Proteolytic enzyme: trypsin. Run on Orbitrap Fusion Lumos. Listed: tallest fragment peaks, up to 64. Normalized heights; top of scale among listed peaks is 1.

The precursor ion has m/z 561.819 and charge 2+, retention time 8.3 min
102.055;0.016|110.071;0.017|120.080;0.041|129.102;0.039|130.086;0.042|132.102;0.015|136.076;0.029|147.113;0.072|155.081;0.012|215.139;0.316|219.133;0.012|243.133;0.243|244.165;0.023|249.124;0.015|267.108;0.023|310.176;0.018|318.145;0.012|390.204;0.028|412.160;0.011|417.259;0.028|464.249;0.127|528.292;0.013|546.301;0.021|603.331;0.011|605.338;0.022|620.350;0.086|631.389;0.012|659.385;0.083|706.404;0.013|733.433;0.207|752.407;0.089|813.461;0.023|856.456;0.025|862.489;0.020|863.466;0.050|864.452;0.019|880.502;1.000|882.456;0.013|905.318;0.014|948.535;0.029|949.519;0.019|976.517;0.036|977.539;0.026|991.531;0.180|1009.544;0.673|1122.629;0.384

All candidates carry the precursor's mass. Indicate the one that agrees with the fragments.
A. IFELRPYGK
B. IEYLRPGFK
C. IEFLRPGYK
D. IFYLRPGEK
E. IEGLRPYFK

Option C.

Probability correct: 99%
Fragment annotation: y7+ at 880.502, y8+ at 1009.544, parent+ at 1122.629, a2+ at 215.139, b2+ at 243.133, y6+ at 733.433, y8-H2O+ at 991.531, y4+ at 464.249, y5+ at 620.350, b5+ at 659.385, y1+ at 147.113, y1-NH3+ at 130.086, imm. F at 120.080, y1-H2O+ at 129.102, b8+ at 976.517, imm. Y at 136.076, internal-FLR at 417.259, b3+ at 390.204, b7+ at 813.461, internal-EFLR at 546.301, y2+ at 310.176, imm. E at 102.055, internal-PGY at 318.145, internal-PG at 155.081, a5+ at 631.389